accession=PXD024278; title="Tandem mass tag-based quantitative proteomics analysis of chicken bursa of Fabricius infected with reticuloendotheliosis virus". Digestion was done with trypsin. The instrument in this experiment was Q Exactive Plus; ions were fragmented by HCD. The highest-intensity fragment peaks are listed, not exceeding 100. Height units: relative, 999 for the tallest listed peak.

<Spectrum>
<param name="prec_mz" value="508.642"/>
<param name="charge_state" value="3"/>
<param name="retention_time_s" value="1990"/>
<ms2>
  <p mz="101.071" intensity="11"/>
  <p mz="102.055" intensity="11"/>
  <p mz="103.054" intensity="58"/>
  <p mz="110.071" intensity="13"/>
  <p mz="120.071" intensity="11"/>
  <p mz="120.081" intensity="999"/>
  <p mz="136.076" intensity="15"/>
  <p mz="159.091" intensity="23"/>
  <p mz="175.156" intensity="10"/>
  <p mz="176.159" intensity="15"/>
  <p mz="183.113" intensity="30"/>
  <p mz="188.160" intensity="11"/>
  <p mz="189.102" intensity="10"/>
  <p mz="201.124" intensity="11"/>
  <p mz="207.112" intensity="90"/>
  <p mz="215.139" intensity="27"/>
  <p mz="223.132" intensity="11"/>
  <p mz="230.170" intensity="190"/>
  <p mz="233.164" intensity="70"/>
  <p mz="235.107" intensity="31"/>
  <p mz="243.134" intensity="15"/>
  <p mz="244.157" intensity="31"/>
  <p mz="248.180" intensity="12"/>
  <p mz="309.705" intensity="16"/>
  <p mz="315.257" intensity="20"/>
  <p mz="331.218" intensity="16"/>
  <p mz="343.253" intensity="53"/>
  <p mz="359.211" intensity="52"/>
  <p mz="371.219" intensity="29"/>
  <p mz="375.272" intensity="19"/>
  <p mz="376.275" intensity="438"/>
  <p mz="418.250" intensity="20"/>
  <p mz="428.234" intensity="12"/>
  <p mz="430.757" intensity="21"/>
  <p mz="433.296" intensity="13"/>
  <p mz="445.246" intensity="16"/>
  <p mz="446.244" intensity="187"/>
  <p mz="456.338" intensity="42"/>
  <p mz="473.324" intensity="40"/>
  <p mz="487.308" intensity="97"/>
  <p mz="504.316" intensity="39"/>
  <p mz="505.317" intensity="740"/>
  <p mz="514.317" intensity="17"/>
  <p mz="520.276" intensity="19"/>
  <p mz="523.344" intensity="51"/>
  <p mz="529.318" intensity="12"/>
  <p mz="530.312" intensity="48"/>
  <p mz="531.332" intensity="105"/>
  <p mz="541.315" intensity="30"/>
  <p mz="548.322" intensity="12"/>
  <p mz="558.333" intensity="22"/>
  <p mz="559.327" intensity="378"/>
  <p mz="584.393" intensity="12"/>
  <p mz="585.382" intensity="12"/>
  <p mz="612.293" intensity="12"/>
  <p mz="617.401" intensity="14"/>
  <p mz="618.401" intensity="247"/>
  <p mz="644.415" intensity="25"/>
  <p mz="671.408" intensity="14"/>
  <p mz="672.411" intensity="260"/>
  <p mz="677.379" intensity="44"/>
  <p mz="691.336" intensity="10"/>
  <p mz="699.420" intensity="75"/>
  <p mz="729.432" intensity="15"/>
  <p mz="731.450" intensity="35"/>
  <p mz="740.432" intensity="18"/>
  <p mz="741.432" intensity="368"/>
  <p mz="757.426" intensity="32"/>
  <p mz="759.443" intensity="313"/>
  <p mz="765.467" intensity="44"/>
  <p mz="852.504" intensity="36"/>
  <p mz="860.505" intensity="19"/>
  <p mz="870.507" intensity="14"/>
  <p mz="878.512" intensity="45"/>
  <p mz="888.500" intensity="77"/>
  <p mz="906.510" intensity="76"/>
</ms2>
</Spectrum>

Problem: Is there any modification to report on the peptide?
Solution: Yep: a TMT 6/10/11-plex tag on the N-terminus and a TMT 6/10/11-plex tag on K9.

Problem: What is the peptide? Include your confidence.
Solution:
  [+229.1629]-ESLLSFIEK[+229.1629], probability 0.99

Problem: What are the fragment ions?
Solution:
  376.275 y1
  505.317 y2
  618.401 y3
  309.705 y3++
  765.467 y4
  852.504 y5
  359.211 b1
  446.244 b2
  559.327 b3
  672.411 b4
  759.443 b5
  906.510 b6
  487.308 y2-H2O
  244.157 y2-H2O++
  428.234 b2-H2O
  541.315 b3-H2O
  741.432 b5-H2O
  888.500 b6-H2O
  331.218 a1
  418.250 a2
  531.332 a3
  644.415 a4
  731.450 a5
  878.512 a6
  183.113 internal-SL-H2O
  201.124 internal-SL
  207.112 internal-SF-CO
  215.139 internal-IE-CO
  235.107 internal-SF
  243.134 internal-IE
  102.055 imm. E
  120.081 imm. F
  230.170 tag ion

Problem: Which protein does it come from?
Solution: Carboxypeptidase D (CPD, A0A8V1AK78), residues 345 to 353.

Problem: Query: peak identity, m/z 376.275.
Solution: m/z 376.275 is identified as y1, representing the last residue (K), charge 1+.

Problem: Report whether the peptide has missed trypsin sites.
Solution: Zero missed sites.